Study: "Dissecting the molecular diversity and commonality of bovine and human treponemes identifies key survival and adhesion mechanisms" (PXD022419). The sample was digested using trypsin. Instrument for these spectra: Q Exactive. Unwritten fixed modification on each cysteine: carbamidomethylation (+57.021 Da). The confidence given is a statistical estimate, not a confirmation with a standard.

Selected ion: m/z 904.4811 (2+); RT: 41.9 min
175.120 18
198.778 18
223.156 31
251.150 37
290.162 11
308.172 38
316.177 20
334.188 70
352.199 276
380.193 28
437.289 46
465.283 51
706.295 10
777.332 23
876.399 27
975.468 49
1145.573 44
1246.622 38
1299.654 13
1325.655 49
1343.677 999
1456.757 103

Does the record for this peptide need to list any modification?
Modifications to report: none.

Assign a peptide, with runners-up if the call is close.
LTHLPTGIVVACQNER (confidence 0.99)

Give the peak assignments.
* 1343.677 = y12
* 352.199 = b3
* 1456.757 = y13
* 334.188 = b3-H2O
* 465.283 = b4
* 1325.655 = y12-H2O
* 975.468 = y8
* 437.289 = a4
* 1145.573 = y10
* 1246.622 = y11
* 251.150 = internal HL
* 223.156 = internal HL-CO
* 876.399 = y7
* 777.332 = y6
* 175.120 = y1
* 706.295 = y5

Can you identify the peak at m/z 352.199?
It is b3 at m/z 352.199: the first 3 residues (LTH), charge 1+.

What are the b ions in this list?
b3 and b4.